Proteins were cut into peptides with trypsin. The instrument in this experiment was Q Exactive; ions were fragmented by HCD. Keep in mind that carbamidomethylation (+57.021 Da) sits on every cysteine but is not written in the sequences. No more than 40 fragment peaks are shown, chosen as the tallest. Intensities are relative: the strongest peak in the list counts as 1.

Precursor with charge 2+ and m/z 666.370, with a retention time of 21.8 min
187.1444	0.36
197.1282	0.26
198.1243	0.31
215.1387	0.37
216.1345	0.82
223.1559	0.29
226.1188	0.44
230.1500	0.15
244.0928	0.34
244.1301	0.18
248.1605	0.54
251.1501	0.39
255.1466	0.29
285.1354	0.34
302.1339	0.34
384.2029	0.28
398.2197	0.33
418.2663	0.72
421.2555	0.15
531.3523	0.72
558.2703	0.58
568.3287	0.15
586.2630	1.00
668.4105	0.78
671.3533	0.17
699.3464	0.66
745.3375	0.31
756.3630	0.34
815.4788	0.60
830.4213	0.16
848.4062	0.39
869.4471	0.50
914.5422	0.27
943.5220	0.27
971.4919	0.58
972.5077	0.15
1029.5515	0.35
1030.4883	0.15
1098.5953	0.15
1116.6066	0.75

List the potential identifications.
* SKSDVFHLGLTK (confidence 99%)

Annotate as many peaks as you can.
int LT-CO (187.1444) | int LT-H2O (197.1282) | b2-H2O+ (198.1243) | int LT (215.1387) | b2+ (216.1345) | int HL-CO (223.1559) | y2-H2O+ (230.1500) | y2+ (248.1605) | int HL (251.1501) | int FH (285.1354) | int SDV (302.1339) | int VFH (384.2029) | int FHL (398.2197) | y4+ (418.2663) | int HLGL (421.2555) | y5+ (531.3523) | y6+ (668.4105) | y7+ (815.4788) | y8+ (914.5422) | b9+ (971.4919) | y10-H2O+ (1098.5953) | y10+ (1116.6066)

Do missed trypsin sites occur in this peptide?
Number missed: 1, directly after K2.

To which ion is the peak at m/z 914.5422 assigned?
m/z 914.5422 is due to y8+, that is, the last 8 residues (VFHLGLTK), charge 1+.